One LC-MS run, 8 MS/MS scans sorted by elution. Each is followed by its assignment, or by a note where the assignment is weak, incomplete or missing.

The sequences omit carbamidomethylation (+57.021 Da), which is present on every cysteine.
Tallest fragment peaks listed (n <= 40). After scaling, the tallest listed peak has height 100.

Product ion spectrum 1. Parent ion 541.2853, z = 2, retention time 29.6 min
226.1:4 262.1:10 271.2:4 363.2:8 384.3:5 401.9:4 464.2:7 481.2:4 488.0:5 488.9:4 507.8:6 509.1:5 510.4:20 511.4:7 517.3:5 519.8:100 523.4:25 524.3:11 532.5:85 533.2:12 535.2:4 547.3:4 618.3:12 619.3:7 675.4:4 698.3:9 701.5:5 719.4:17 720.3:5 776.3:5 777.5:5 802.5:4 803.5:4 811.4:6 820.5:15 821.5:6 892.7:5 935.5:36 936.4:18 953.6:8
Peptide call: [Carbamyl]-ARIYATTDK
Confidence: very likely
From protein: Glucose-6-phosphate isomerase (pgi, P80860); Location: 173-181
Fragment matches:
226.1 4 n/a
262.1 10 y2
271.2 4 b2
363.2 8 y3
384.3 5 b3
401.9 4 n/a
464.2 7 y4
481.2 4 n/a
488.0 5 n/a
488.9 4 n/a
507.8 6 n/a
509.1 5 n/a
510.4 20 n/a
511.4 7 n/a
517.3 5 y5-H2O
519.8 100 n/a
523.4 25 n/a
524.3 11 n/a
532.5 85 precursor-H2O++
533.2 12 n/a
535.2 4 y5
547.3 4 b4
618.3 12 b5
619.3 7 n/a
675.4 4 n/a
698.3 9 y6
701.5 5 b6-H2O
719.4 17 b6
720.3 5 b6 13C
776.3 5 n/a
777.5 5 n/a
802.5 4 b7-H2O
803.5 4 n/a
811.4 6 y7
820.5 15 b7
821.5 6 b7 13C
892.7 5 n/a
935.5 36 b8
936.4 18 b8 13C
953.6 8 n/a

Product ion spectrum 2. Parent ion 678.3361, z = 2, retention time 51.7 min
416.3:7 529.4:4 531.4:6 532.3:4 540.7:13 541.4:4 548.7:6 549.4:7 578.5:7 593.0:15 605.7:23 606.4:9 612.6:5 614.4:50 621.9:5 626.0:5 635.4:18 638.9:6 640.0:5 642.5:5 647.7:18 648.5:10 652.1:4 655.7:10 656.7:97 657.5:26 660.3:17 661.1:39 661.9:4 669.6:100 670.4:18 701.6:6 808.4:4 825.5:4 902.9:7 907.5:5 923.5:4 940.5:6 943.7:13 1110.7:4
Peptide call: [Carbamyl]-YRGEFEDRLK
Confidence: likely
Fragment matches:
416.3 7 y3
529.4 4 n/a
531.4 6 n/a
532.3 4 n/a
540.7 13 n/a
541.4 4 n/a
548.7 6 n/a
549.4 7 b4
578.5 7 n/a
593.0 15 n/a
605.7 23 n/a
606.4 9 n/a
612.6 5 n/a
614.4 50 n/a
621.9 5 n/a
626.0 5 n/a
635.4 18 n/a
638.9 6 n/a
640.0 5 n/a
642.5 5 y5-H2O
647.7 18 n/a
648.5 10 n/a
652.1 4 n/a
655.7 10 n/a
656.7 97 n/a
657.5 26 n/a
660.3 17 y5
661.1 39 n/a
661.9 4 n/a
669.6 100 precursor-H2O++
670.4 18 n/a
701.6 6 n/a
808.4 4 b6-NH3
825.5 4 b6
902.9 7 n/a
907.5 5 n/a
923.5 4 b7-NH3
940.5 6 b7
943.7 13 n/a
1110.7 4 n/a

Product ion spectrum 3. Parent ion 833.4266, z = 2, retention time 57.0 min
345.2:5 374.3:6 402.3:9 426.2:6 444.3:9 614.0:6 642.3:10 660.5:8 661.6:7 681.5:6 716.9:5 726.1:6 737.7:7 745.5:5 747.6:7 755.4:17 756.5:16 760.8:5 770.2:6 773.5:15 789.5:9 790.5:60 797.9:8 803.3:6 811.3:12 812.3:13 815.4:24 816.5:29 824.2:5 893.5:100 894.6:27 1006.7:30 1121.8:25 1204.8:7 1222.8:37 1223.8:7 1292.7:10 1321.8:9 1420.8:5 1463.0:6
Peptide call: not identified

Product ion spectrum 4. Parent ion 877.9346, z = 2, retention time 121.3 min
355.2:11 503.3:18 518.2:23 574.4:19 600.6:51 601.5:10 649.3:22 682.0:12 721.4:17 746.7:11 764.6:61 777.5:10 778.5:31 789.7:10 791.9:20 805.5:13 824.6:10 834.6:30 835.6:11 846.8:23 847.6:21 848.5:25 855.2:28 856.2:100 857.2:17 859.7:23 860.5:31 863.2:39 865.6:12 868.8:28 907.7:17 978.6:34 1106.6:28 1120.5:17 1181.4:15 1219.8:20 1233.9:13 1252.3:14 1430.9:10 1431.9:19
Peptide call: [Carbamyl]-EISYIQAEGFAGGELK
Confidence: very likely
From protein: Glutamine--fructose-6-phosphate aminotransferase [isomerizing] (glmS, P0CI73); Location: 484-499
Fragment matches:
355.2 11 b3-H2O
503.3 18 y5
518.2 23 b4-H2O
574.4 19 y6
600.6 51 n/a
601.5 10 n/a
649.3 22 b5
682.0 12 n/a
721.4 17 y7
746.7 11 n/a
764.6 61 n/a
777.5 10 b6
778.5 31 y8
789.7 10 n/a
791.9 20 y15++
805.5 13 n/a
824.6 10 n/a
834.6 30 n/a
835.6 11 n/a
846.8 23 n/a
847.6 21 n/a
848.5 25 b7
855.2 28 n/a
856.2 100 n/a
857.2 17 n/a
859.7 23 n/a
860.5 31 n/a
863.2 39 n/a
865.6 12 n/a
868.8 28 precursor-H2O++
907.7 17 y9
978.6 34 y10
1106.6 28 y11
1120.5 17 n/a
1181.4 15 n/a
1219.8 20 y12
1233.9 13 n/a
1252.3 14 n/a
1430.9 10 n/a
1431.9 19 n/a

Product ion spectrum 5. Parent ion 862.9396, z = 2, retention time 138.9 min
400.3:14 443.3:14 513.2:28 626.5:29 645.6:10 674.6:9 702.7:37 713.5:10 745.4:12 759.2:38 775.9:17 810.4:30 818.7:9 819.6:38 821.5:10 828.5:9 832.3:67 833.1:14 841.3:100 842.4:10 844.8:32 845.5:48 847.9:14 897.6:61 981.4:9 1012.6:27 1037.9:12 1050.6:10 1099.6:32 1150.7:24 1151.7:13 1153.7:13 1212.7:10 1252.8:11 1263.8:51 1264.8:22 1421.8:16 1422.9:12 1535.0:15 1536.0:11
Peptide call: [Carbamyl]-LNELLSDPEVVNDPK
Confidence: likely
Fragment matches:
400.3 14 b3
443.3 14 n/a
513.2 28 b4
626.5 29 b5
645.6 10 n/a
674.6 9 n/a
702.7 37 n/a
713.5 10 b6
745.4 12 n/a
759.2 38 n/a
775.9 17 n/a
810.4 30 b7-H2O
818.7 9 n/a
819.6 38 n/a
821.5 10 n/a
828.5 9 b7
832.3 67 n/a
833.1 14 n/a
841.3 100 n/a
842.4 10 n/a
844.8 32 n/a
845.5 48 n/a
847.9 14 n/a
897.6 61 y8
981.4 9 n/a
1012.6 27 y9
1037.9 12 n/a
1050.6 10 n/a
1099.6 32 y10
1150.7 24 n/a
1151.7 13 n/a
1153.7 13 b10
1212.7 10 y11
1252.8 11 b11
1263.8 51 n/a
1264.8 22 n/a
1421.8 16 n/a
1422.9 12 n/a
1535.0 15 n/a
1536.0 11 n/a

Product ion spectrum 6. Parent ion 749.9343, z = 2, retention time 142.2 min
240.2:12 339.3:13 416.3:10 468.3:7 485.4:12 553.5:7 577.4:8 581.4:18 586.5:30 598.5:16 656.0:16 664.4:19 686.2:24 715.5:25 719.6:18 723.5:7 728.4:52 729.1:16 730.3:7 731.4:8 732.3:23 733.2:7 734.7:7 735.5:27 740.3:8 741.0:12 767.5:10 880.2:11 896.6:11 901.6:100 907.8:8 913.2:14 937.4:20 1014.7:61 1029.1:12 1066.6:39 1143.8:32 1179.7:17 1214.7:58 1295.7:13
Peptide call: [Carbamyl]-KLAEIWEGILGVK
Confidence: likely
Could also be: K[Carbamyl]LAEIWEGILGVK (long shot)
These differ only in where the modification sits.
From protein: Surfactin synthase subunit 2 (srfAB, Q04747); Location: 973-985
Fragment matches for the leading candidate:
240.2 12 n/a
339.3 13 b3-NH3
416.3 10 y4
468.3 7 b4-NH3
485.4 12 b4
553.5 7 n/a
577.4 8 n/a
581.4 18 b5-NH3
586.5 30 y6
598.5 16 b5
656.0 16 n/a
664.4 19 y12++
686.2 24 n/a
715.5 25 y7
719.6 18 n/a
723.5 7 n/a
728.4 52 n/a
729.1 16 n/a
730.3 7 n/a
731.4 8 n/a
732.3 23 n/a
733.2 7 n/a
734.7 7 n/a
735.5 27 n/a
740.3 8 n/a
741.0 12 precursor-H2O++
767.5 10 b6-NH3
880.2 11 n/a
896.6 11 b7-NH3
901.6 100 y8
907.8 8 n/a
913.2 14 n/a
937.4 20 n/a
1014.7 61 y9
1029.1 12 n/a
1066.6 39 b9-NH3
1143.8 32 y10
1179.7 17 b10-NH3
1214.7 58 y11
1295.7 13 n/a

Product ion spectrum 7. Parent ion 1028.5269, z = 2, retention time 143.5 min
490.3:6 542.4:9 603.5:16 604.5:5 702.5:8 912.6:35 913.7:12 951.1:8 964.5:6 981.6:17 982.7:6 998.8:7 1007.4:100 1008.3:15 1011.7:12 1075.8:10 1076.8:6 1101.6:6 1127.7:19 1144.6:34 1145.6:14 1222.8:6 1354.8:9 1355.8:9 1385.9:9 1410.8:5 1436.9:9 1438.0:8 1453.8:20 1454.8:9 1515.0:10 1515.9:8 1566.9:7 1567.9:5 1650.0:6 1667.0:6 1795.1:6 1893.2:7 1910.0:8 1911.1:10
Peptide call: [Carbamyl]-IRNDEYFYPLVLVEDK
Confidence: likely
Fragment matches:
490.3 6 y4
542.4 9 b4
603.5 16 y5
604.5 5 y5 13C
702.5 8 y6
912.6 35 y8
913.7 12 y8 13C
951.1 8 n/a
964.5 6 b7-NH3
981.6 17 b7
982.7 6 b7 13C
998.8 7 n/a
1007.4 100 n/a
1008.3 15 n/a
1011.7 12 n/a
1075.8 10 y9
1076.8 6 y9 13C
1101.6 6 n/a
1127.7 19 b8-NH3
1144.6 34 b8
1145.6 14 b8 13C
1222.8 6 y10
1354.8 9 b10
1355.8 9 b10 13C
1385.9 9 y11
1410.8 5 n/a
1436.9 9 b11-NH3
1438.0 8 b11-NH3 13C
1453.8 20 b11
1454.8 9 b11 13C
1515.0 10 y12
1515.9 8 y12 13C
1566.9 7 b12
1567.9 5 b12 13C
1650.0 6 n/a
1667.0 6 n/a
1795.1 6 b14
1893.2 7 b15-NH3
1910.0 8 b15
1911.1 10 b15 13C

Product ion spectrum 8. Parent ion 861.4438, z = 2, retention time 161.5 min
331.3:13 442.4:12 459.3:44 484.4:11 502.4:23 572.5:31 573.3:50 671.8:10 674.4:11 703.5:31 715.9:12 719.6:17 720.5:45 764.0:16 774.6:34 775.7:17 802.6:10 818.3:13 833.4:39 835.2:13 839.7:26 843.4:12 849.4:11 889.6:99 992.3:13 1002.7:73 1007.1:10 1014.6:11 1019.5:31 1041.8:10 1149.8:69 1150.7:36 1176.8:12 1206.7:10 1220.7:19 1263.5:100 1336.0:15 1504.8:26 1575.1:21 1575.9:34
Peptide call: [Carbamyl]-ETLDAFIDAMIQIAK
Confidence: very likely
From protein: Probable glycine dehydrogenase (decarboxylating) subunit 2 (gcvPB, P54377); Location: 435-449
Fragment matches:
331.3 13 y3
442.4 12 y4-NH3
459.3 44 y4
484.4 11 b4-H2O
502.4 23 b4
572.5 31 y5
573.3 50 b5
671.8 10 n/a
674.4 11 n/a
703.5 31 y6
715.9 12 n/a
719.6 17 n/a
720.5 45 b6
764.0 16 n/a
774.6 34 y7
775.7 17 n/a
802.6 10 n/a
818.3 13 n/a
833.4 39 b7
835.2 13 n/a
839.7 26 n/a
843.4 12 n/a
849.4 11 n/a
889.6 99 y8
992.3 13 n/a
1002.7 73 y9
1007.1 10 n/a
1014.6 11 n/a
1019.5 31 b9
1041.8 10 n/a
1149.8 69 y10
1150.7 36 n/a
1176.8 12 n/a
1206.7 10 n/a
1220.7 19 y11
1263.5 100 n/a
1336.0 15 y12
1504.8 26 b13
1575.1 21 n/a
1575.9 34 b14

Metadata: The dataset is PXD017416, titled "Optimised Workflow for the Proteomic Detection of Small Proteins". The sample was prepared from Bacillus subtilis subsp. subtilis str. 168. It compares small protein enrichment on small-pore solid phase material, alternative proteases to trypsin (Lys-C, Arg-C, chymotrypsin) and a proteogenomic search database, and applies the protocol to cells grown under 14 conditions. Experimental condition: strain: 168 trp+; material: cells; extract: Lys-C digest; method: LTQ Orbitrap Elite, CID. The protein sample was treated with trypsin for digestion. Spectra were acquired by CID fragmentation. Fragment tolerance: 0.5 m/z.